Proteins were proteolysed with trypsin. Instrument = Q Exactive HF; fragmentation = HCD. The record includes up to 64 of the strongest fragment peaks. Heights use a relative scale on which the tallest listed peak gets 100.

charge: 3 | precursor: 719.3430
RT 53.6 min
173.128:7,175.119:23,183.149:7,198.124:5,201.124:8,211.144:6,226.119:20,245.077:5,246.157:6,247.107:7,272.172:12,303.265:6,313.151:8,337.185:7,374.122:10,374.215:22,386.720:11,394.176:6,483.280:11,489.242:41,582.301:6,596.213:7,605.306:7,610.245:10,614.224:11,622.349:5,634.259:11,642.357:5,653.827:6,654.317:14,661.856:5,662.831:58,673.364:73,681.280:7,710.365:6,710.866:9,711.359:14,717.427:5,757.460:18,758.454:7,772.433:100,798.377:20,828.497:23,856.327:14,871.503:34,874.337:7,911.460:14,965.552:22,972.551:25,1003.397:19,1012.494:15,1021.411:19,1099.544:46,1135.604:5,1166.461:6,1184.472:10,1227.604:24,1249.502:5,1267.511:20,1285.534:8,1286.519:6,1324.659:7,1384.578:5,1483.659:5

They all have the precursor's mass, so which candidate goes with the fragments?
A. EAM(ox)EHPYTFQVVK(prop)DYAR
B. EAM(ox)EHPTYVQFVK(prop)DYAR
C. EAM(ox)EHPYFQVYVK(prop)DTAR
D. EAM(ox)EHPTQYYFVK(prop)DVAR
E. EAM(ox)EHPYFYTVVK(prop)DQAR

Final answer: E, EAM(ox)EHPYFYTVVK(prop)DQAR.

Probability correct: 90%
Fragment annotation: 173.13: int(TV-CO); 175.12: y1; 201.12: int(TV); 246.16: y2; 337.19: y5²⁺; 374.22: y3; 386.72: y6²⁺; 489.24: y4; 596.21: b5-H2O; 614.22: b5; 634.26: b10-H2O²⁺; 673.36: y5; 772.43: y6; 856.33: b7-H2O; 871.50: y7; 874.34: b7; 972.55: y8; 1003.40: b8-H2O; 1021.41: b8; 1135.60: y9; 1166.46: b9-H2O; 1184.47: b9; 1267.51: b10-H2O; 1483.66: b12